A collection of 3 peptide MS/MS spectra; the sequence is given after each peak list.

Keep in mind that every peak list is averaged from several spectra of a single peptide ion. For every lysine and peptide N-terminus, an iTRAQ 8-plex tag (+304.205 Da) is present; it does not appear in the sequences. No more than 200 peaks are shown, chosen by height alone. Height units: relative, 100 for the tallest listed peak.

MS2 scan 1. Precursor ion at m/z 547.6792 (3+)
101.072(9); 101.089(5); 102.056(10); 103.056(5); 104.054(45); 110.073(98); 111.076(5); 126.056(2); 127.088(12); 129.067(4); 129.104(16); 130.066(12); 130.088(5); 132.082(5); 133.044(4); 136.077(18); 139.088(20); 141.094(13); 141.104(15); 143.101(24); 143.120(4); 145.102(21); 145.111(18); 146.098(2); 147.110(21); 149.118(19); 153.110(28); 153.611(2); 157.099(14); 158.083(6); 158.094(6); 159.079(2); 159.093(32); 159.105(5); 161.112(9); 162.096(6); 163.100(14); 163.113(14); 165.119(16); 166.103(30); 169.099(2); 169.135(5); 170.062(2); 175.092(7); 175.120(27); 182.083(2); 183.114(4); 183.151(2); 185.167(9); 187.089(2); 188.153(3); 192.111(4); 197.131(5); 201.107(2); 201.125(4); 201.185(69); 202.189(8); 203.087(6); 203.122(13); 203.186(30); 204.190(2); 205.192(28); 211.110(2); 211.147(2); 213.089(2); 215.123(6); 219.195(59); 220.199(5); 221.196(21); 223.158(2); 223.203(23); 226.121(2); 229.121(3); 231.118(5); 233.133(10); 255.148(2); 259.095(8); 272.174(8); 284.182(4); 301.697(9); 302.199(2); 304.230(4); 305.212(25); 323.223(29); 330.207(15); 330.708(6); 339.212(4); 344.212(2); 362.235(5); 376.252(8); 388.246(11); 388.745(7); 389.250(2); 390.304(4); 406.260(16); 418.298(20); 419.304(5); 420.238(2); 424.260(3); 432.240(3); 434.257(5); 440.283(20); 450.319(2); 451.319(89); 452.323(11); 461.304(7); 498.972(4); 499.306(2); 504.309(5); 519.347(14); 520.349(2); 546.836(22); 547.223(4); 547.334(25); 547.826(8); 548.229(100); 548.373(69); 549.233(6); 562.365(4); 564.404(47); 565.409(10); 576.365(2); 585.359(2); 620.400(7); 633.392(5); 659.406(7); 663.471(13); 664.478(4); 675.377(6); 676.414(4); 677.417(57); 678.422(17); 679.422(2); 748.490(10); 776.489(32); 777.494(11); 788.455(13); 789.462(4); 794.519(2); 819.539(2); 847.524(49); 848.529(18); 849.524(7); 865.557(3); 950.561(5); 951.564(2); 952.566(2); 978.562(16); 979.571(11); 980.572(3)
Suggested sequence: TLTGVAMVLK
Probability: 0.99
Explained peaks: 451.319 (y1); 564.404 (y2); 663.471 (y3); 794.519 (y4); 865.557 (y5); 406.260 (b1); 519.347 (b2); 620.400 (b3); 677.417 (b4); 776.489 (b5); 847.524 (b6); 978.562 (b7); 659.406 (b4-H2O); 748.490 (a5); 819.539 (a6); 950.561 (a7); 104.054 (immonium M); 305.212 (cleaved tag); 452.323 (y1 isotope); 520.349 (b2 isotope); 565.409 (y2 isotope); 664.478 (y3 isotope); 678.422 (b4 isotope); 679.422 (b4 2nd isotope); 777.494 (b5 isotope); 848.529 (b6 isotope); 849.524 (b6 2nd isotope); 951.564 (a7 isotope); 952.566 (a7 2nd isotope); 979.571 (b7 isotope); 980.572 (b7 2nd isotope)

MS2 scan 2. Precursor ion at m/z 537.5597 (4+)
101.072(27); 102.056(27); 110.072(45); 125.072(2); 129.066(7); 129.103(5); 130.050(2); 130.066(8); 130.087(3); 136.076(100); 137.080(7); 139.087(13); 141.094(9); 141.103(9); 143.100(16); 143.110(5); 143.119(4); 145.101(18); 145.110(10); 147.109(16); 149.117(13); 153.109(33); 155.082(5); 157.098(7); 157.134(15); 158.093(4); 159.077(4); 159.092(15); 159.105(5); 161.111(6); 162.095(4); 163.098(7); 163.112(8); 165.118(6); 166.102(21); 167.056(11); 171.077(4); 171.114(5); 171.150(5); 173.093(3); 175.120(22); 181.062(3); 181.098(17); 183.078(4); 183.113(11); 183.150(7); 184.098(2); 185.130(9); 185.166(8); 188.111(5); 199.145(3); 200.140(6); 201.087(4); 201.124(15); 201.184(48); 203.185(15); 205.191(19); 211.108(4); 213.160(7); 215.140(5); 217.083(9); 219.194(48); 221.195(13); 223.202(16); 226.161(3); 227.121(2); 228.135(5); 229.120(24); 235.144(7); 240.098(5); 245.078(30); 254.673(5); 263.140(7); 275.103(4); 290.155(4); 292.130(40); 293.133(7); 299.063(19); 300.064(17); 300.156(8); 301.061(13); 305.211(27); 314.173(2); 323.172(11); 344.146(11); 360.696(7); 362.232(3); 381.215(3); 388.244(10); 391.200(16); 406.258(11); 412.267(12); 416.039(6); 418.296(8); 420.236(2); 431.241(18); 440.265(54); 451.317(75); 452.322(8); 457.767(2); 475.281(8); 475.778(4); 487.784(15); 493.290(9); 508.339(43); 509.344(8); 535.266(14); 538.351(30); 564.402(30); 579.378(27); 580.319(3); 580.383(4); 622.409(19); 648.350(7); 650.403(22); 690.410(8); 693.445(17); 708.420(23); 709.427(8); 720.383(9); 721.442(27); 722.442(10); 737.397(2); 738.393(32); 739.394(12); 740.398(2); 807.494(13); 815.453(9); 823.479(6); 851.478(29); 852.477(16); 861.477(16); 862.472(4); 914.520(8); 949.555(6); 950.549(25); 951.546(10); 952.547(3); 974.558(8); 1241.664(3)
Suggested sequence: TSSTGLVYQVVEAGK
Probability: 0.99
Explained peaks: 451.317 (y1); 226.161 (y1^2+); 508.339 (y2); 254.673 (y2^2+); 579.378 (y3); 708.420 (y4); 807.494 (y5); 406.258 (b1); 493.290 (b2); 580.319 (b3); 738.393 (b5); 851.478 (b6); 950.549 (b7); 1241.664 (b9); 690.410 (y4-H2O); 475.281 (b2-H2O); 720.383 (b5-H2O); 823.479 (a6); 300.156 (internal VEA); 391.200 (internal VYQ); 101.072 (immonium Q); 102.056 (immonium E); 136.076 (immonium Y); 305.211 (cleaved tag); 137.080 (immonium Y isotope); 452.322 (y1 isotope); 509.344 (y2 isotope); 580.383 (y3 isotope); 709.427 (y4 isotope); 739.394 (b5 isotope); 740.398 (b5 2nd isotope); 852.477 (b6 isotope); 951.546 (b7 isotope); 952.547 (b7 2nd isotope)

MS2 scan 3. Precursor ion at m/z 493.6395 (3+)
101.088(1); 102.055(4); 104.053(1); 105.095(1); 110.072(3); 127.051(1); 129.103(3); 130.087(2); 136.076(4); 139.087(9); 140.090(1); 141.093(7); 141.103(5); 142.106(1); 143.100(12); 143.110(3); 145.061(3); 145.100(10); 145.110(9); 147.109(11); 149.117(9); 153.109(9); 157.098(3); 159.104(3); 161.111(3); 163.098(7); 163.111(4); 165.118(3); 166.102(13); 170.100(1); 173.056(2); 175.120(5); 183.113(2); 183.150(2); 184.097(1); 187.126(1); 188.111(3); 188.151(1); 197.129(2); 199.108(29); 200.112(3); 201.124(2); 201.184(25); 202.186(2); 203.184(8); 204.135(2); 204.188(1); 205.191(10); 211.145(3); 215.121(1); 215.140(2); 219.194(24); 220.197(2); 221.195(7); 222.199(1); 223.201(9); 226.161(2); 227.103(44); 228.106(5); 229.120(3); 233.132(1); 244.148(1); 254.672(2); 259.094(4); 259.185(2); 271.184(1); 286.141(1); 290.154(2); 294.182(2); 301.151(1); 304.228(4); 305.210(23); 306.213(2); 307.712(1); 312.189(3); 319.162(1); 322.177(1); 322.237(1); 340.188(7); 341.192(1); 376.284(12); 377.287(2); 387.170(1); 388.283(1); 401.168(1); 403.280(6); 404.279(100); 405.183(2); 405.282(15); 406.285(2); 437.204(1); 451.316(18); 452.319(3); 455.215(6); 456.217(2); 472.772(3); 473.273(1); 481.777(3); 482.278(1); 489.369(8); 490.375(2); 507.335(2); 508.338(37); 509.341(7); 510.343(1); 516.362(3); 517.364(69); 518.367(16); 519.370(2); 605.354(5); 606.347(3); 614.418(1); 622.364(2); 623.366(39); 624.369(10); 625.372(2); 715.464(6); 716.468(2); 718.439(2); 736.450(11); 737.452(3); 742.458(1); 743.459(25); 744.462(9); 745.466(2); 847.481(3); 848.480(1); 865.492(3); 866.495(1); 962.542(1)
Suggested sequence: VLPELN(deam)GK
Probability: 0.99
Explained peaks: 451.316 (y1); 226.161 (y1^2+); 508.338 (y2); 254.672 (y2^2+); 623.366 (y3); 312.189 (y3^2+); 736.450 (y4); 865.492 (y5); 962.542 (y6); 481.777 (y6^2+); 404.279 (b1); 517.364 (b2); 614.418 (b3); 743.459 (b4); 605.354 (y3-H2O); 718.439 (y4-H2O); 847.481 (y5-H2O); 472.772 (y6-H2O^2+); 376.284 (a1); 489.369 (a2); 715.464 (a4); 145.061 (internal N(deam)G-CO); 173.056 (internal N(deam)G); 183.150 (internal LP-CO); 199.108 (internal PE-CO); 201.124 (internal LN(deam)-CO); 211.145 (internal LP); 227.103 (internal PE); 229.120 (internal LN(deam)); 286.141 (internal LN(deam)G); 322.177 (internal LPE-H2O); 340.188 (internal LPE); 455.215 (internal PELN(deam)); 102.055 (immonium E); 305.210 (cleaved tag); 200.112 (internal PE-CO isotope); 228.106 (internal PE isotope); 306.213 (cleaved tag isotope); 341.192 (internal LPE isotope); 377.287 (a1 isotope); 405.282 (b1 isotope); 406.285 (b1 2nd isotope); 452.319 (y1 isotope); 456.217 (internal PELN(deam) isotope); 473.273 (y6-H2O^2+ isotope); 482.278 (y6^2+ isotope); 490.375 (a2 isotope); 509.341 (y2 isotope); 510.343 (y2 2nd isotope); 518.367 (b2 isotope); 519.370 (b2 2nd isotope); 606.347 (y3-H2O isotope); 624.369 (y3 isotope); 625.372 (y3 2nd isotope); 716.468 (a4 isotope); 737.452 (y4 isotope); 744.462 (b4 isotope); 745.466 (b4 2nd isotope); 848.480 (y5-H2O isotope); 866.495 (y5 isotope)

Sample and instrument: Taxon: Escherichia coli. Precursors were fragmented using HCD.